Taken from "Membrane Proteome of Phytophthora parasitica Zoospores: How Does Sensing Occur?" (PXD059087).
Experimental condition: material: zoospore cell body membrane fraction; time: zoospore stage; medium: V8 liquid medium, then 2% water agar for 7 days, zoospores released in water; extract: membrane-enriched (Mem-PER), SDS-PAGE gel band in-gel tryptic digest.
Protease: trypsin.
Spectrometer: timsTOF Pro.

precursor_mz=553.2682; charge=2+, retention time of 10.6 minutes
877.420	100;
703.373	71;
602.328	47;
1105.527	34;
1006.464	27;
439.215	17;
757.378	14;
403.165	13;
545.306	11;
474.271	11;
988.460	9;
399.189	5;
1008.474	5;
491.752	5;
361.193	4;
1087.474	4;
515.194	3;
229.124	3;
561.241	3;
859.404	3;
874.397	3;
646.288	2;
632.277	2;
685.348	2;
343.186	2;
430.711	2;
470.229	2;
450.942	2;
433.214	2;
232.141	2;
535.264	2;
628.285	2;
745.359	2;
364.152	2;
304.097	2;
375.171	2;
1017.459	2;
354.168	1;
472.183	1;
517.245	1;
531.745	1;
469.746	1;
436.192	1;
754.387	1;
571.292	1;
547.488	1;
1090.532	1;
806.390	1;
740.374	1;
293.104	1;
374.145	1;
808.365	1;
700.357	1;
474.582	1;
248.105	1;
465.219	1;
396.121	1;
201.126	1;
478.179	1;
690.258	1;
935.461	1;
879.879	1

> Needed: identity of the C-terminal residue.
Arginine, i.e. R.

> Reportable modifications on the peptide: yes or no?
Affirmative: propionamide on C3.

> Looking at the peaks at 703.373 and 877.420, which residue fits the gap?
Gap of 174.047 observed, consistent with residue mass 174.046 for cysteine (C) with propionamide.

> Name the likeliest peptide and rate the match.
VEC[+71.0371]TGALEGR, 90%

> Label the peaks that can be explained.
877.42: y8+, 703.37: y7+, 602.33: y6+, 1105.53: p+, 1006.46: y9+, 439.22: y8++, 403.17: b3+, 545.31: y5+, 474.27: y4+, 988.46: y9-H2O+, 561.24: b5+, 859.40: y8-H2O+, 874.40: b8+, 632.28: b6+, 343.19: y7-H2O++, 232.14: y2+, 745.36: b7+, 304.10: int(EC[+71.0371]), 375.17: a3+, 201.13: a2+